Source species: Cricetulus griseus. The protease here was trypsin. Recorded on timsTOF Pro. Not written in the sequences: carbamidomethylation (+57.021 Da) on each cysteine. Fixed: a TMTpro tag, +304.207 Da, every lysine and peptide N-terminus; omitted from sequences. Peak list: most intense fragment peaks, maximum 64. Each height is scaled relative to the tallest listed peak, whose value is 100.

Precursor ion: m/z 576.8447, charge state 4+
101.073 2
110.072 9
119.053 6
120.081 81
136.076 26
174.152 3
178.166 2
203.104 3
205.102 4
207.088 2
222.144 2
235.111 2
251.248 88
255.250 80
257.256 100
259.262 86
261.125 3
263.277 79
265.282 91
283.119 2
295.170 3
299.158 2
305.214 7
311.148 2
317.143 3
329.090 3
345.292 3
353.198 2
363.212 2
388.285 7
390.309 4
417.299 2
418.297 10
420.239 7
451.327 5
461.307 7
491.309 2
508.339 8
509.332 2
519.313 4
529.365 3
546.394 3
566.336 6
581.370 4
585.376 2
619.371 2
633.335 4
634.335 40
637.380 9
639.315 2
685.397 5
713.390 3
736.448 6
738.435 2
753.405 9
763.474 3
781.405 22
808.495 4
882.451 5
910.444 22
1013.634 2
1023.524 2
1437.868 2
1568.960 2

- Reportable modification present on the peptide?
  Nope.

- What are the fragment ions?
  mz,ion
120.081,imm. F
305.214,cleaved tag
420.239,b1+
491.309,a2+
508.339,y2+
519.313,b2+
619.371,y3-H2O+
634.335,b3+
637.380,y3+
736.448,y4+
753.405,a4+
781.405,b4+
882.451,a5+
910.444,b5+
1023.524,b6+

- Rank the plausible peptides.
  {"DVDFELIKVEGK": 0.99}

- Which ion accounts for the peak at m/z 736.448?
  The signal at m/z 736.448 is annotated y4+: the last 4 residues (VEGK), charge 1+.